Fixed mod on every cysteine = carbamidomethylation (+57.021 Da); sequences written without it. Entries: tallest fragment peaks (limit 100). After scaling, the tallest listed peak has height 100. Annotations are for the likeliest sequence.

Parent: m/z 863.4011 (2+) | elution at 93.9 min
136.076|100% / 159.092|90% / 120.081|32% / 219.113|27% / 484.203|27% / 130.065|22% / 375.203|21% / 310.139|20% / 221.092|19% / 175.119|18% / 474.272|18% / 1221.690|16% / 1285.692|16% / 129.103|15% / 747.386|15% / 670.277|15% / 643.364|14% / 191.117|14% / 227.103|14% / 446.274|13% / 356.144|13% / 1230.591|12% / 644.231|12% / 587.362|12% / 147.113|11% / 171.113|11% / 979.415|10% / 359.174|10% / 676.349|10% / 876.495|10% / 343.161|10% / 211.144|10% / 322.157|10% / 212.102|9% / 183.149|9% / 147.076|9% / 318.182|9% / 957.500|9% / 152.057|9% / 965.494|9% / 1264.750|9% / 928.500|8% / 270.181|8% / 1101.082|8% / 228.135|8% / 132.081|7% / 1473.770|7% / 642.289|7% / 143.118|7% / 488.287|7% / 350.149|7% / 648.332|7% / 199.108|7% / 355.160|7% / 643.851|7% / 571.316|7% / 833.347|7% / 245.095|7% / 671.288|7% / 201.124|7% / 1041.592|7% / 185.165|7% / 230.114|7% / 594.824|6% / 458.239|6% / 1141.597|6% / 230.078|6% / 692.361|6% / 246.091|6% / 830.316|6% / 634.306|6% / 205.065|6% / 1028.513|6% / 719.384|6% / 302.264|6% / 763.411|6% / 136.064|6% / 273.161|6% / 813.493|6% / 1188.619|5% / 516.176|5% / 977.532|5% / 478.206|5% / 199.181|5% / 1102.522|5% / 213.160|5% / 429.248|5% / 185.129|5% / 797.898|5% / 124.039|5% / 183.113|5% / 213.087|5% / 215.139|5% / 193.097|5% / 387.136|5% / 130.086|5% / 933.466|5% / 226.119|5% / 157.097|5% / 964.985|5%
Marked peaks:
ion	m/z
imm F	120.08
imm Y	136.08
y2	147.08
imm W	159.09
a2	191.12
b2	219.11
internal GVL	270.18
y3	310.14
b3	318.18
internal PEE	356.14
b4	375.20
internal CPE	387.14
a5	446.27
b5	474.27
y4-18	478.21
internal PEEQ	484.20
internal CPEE	516.18
b7	747.39
internal PEEQWY	833.35
y8	979.42
b10	1102.52
b11	1230.59
Call: AFVGVLCPEEQWYGA (firm, 99%)
Mods: only the fixed ones | Elemental formula: C80H112N18O23S | Mass error: +0.5 ppm | Explained intensity: 42% | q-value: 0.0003 | Source protein: Uncharacterized protein (Esi_0341_0017, D7FYC5) | Residues: 426-440 | Species: Ectocarpus siliculosus | Observed mass: 1724.788 Da

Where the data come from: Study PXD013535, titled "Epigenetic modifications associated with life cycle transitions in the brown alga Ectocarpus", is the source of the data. The specimen is from Ectocarpus siliculosus. Sample details: strain: Ec32; material: histones from isolated nuclei; extract: acid-extracted histones, SDS-PAGE gel band, protease digest. Proteins were subjected to digestion with trypsin. Spectra were acquired by HCD fragmentation; the instrument was Q Exactive HF-X.